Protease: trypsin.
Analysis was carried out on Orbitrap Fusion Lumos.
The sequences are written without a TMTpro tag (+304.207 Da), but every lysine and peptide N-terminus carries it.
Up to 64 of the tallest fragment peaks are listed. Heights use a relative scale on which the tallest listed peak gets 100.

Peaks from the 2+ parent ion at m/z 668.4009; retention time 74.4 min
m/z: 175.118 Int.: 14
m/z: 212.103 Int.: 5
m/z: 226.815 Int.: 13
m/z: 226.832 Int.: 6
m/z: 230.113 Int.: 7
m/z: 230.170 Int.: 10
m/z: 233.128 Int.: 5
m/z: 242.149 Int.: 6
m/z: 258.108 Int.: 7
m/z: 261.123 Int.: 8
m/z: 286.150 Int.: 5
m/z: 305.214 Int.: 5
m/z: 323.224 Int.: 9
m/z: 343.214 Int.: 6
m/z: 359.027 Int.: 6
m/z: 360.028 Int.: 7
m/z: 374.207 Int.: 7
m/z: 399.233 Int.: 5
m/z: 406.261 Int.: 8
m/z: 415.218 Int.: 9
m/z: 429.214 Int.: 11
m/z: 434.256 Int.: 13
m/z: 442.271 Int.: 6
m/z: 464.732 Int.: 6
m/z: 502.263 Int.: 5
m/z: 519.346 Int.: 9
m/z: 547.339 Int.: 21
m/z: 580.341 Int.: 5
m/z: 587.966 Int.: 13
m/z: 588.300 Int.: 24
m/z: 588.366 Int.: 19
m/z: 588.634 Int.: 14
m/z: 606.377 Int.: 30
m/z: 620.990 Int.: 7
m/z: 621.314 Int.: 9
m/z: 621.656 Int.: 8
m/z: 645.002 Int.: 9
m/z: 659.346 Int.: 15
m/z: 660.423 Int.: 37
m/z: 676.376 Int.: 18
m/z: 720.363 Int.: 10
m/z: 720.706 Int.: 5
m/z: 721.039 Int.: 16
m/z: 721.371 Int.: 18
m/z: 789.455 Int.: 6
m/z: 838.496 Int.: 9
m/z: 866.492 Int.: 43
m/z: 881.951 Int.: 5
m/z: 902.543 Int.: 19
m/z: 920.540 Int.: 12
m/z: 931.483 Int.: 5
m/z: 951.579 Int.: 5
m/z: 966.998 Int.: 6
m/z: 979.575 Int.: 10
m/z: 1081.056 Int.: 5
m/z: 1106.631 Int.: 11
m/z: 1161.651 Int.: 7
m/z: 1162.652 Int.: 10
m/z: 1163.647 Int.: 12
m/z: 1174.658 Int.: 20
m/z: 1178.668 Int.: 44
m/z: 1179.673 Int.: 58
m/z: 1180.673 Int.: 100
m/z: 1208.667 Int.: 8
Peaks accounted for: 175.118 y1, 676.376 y5, 789.455 y6, 902.543 y7, 434.256 b1, 547.339 b2, 660.423 b3, 920.540 b5, 286.150 y2-17, 399.233 y3-17, 659.346 y5-17, 406.261 a1, 519.346 a2, 374.207 internal LPY, 502.263 internal PYLQ, 305.214 whole tag
Candidate: ELLPYLQR
Estimated confidence: 99%
PTMs: only the fixed ones
Elemental formula: C56[13C]7H103N13[15N]2O16
Calculated mass: 1334.7883 Da
Measured neutral mass: 1334.787 Da
Order taken from the database: P4-Y5, L6-Q7